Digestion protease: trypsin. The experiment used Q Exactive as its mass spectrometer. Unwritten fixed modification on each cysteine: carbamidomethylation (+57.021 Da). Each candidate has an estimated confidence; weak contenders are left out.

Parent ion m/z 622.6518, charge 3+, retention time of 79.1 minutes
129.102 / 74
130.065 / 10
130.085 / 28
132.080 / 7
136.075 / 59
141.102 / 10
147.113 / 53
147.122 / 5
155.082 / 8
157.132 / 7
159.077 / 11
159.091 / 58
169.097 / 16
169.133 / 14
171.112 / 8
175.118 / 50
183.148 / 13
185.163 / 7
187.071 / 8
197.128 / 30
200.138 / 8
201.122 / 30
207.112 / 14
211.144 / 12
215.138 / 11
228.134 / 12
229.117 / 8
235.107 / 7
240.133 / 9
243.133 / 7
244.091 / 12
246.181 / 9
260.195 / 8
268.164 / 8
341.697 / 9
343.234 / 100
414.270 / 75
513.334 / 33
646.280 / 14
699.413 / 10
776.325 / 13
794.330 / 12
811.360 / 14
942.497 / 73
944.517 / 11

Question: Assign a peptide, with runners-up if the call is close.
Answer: EKYENFIGGEWVAPVK
How sure: 0.99
Competing matches: nothing close

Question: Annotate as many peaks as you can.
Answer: 129.10 y1-H2O | 130.09 y1-NH3 | 136.08 immonium Y | 141.10 internal AP-CO | 147.11 y1 | 159.08 internal GE-CO | 159.09 immonium W | 169.10 internal AP | 169.13 internal PV-CO | 171.11 internal IG | 187.07 internal GE | 197.13 internal PV | 228.13 internal IGG | 240.13 b2-H2O | 244.09 internal EN | 246.18 y2 | 268.16 internal VAP | 341.70 y6-NH3^2+ | 343.23 y3 | 414.27 y4 | 513.33 y5 | 646.28 b5-H2O | 699.41 y6 | 794.33 b6-NH3 | 811.36 b6 | 942.50 y9

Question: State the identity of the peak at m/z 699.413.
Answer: The signal at m/z 699.413 is annotated y6: the last 6 residues (WVAPVK), charge 1+.

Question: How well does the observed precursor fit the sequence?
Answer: theoretical_mz=622.6526; error=-1.3 ppm.

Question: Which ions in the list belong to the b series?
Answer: b6.

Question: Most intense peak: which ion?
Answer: That's y3 at m/z 343.234, in other words the last 3 residues (PVK), charge 1+.